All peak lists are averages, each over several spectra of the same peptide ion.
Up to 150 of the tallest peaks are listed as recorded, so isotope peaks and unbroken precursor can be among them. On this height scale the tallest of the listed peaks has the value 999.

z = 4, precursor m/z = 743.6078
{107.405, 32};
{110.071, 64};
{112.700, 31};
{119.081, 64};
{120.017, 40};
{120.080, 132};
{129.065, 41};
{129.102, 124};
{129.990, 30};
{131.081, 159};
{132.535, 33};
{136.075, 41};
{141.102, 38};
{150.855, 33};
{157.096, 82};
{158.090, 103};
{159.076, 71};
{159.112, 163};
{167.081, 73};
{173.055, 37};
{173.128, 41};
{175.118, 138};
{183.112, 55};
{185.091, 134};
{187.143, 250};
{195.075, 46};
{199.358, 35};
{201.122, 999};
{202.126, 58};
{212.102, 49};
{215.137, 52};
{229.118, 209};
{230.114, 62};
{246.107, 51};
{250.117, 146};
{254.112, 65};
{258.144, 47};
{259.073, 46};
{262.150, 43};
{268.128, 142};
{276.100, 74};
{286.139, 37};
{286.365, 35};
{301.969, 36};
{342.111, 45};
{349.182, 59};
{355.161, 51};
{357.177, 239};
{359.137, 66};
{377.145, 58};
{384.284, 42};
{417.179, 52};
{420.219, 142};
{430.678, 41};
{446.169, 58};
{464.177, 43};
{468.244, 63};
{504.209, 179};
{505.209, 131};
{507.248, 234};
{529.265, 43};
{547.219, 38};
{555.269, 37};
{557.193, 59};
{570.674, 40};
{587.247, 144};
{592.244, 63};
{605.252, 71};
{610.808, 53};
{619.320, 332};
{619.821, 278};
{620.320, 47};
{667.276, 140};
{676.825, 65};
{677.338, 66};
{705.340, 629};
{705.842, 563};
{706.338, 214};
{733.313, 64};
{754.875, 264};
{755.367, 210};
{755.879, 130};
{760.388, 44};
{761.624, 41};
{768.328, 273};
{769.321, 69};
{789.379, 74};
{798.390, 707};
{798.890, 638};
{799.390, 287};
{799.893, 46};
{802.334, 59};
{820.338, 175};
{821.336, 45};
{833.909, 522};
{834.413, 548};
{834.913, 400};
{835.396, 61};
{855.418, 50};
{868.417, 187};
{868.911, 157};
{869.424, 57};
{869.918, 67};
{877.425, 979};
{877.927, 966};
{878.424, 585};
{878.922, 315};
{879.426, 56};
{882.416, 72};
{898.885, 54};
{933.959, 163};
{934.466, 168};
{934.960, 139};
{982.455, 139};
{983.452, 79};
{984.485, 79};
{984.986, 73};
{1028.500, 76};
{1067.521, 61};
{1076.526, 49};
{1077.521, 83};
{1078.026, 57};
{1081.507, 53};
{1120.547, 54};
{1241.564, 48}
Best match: DIQM(ox)TQSPSTLSASVGDRVTITC(cam)SASSR
Certainty: near certain
Modifications: oxidation on M4 and carbamidomethylation on C23 | Chemical formula: C118H203N37O48S2 | Theoretical neutral mass: 2970.4023 Da | Explained intensity: 86% | Cleavages seen: 24 of 27
Ion assignments: 129.102 [internal VG-CO], 131.081 [internal SA-CO], 157.096 [internal VG], 158.090 [y1-NH3], 159.076 [internal SA], 167.081 [internal SP-H2O], 173.055 [internal GD], 175.118 [y1], 185.091 [internal SP], 187.143 [internal TL-CO], 201.122 [a2], 202.126 [a2 iso1], 212.102 [internal TQ-H2O], 215.137 [internal TL], 229.118 [b2], 230.114 [internal TQ], 246.107 [internal SAS], 258.144 [internal ASV], 262.150 [y2], 268.128 [internal PST-H2O], 276.100 [internal QM(ox)], 286.139 [internal PST], 349.182 [y3], 357.177 [b3], 359.137 [internal QM(ox)T-H2O], 377.145 [internal QM(ox)T], 420.219 [y4], 464.177 [internal M(ox)TQS], 504.209 [b4], 505.209 [internal QM(ox)TQ], 507.248 [y5], 587.247 [b5-H2O], 605.252 [b5], 610.808 [y11-NH3 2+], 619.320 [y11 2+], 619.821 [y11 2+ iso1], 620.320 [y11 2+ iso2], 667.276 [y6], 676.825 [y12 2+], 677.338 [y12 2+ iso1], 705.340 [y13 2+], 705.842 [y13 2+ iso1], 706.338 [y13 2+ iso2], 733.313 [b6], 754.875 [y14 2+], 755.367 [y14 2+ iso1], 755.879 [y14 2+ iso2], 768.328 [y7], 769.321 [y7 iso1], 789.379 [y15-H2O 2+], 798.390 [y15 2+], 798.890 [y15 2+ iso1], 799.390 [y15 2+ iso2], 799.893 [y15 2+ iso3], 802.334 [b7-H2O], 820.338 [b7], 821.336 [b7 iso1], 833.909 [y16 2+], 834.413 [y16 2+ iso1], 834.913 [y16 2+ iso2], 868.417 [y17-H2O 2+], 868.911 [y17-H2O 2+ iso1], 869.424 [y17-H2O 2+ iso2], 869.918 [y17-H2O 2+ iso3], 877.425 [y17 2+], 877.927 [y17 2+ iso1], 878.424 [y17 2+ iso2], 878.922 [y17 2+ iso3], 933.959 [y18 2+], 934.466 [y18 2+ iso1], 934.960 [y18 2+ iso2], 982.455 [y9], 983.452 [y9 iso1], 984.485 [y19 2+], 984.986 [y19 2+ iso1], 1067.521 [y21-H2O 2+], 1076.526 [y21 2+], 1081.507 [y10]

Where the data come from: The fragmentation method was HCD.